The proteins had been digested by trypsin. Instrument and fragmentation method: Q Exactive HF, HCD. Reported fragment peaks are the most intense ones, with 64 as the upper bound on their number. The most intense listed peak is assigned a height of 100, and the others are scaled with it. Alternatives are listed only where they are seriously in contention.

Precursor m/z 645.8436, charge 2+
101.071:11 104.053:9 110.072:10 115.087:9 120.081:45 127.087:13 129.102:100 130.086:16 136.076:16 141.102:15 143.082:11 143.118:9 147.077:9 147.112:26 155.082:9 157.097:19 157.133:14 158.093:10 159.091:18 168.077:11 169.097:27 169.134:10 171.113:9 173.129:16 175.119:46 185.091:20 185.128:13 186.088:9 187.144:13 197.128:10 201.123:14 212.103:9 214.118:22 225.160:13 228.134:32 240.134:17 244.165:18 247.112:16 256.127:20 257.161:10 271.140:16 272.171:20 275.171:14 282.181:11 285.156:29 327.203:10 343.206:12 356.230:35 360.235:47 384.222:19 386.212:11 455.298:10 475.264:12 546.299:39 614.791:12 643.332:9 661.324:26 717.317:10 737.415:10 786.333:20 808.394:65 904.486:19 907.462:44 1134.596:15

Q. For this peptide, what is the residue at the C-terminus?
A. Arginine, i.e. R.

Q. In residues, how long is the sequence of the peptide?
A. 13 residues in total.

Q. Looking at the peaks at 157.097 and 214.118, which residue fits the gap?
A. Gap: 57.021 | Match: glycine (G) | Residue mass: 57.021

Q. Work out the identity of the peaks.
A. y1 (175.12); y3 (360.24); y4 (475.26); y5 (546.30); y6 (661.32); y7 (808.39); y8 (907.46); y11 (1134.60); b2 (157.10); b3 (214.12); b4 (271.14); b5 (384.22); y1-NH3 (158.09); y3-NH3 (343.21); a2 (129.10); a5 (356.23); internal-GL-CO (143.12); internal-GL (171.11); internal-GGL (228.13); internal-VGGL (327.20); imm(F) (120.08)

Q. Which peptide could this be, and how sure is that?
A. GVGGLVFDAN[Deamidated]GKR
Certainty: 99%

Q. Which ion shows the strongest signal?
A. mz=129.102; ion=a2; description=the first 2 residues (GV), charge 1+, minus CO

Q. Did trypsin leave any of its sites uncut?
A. n = 1; after K12.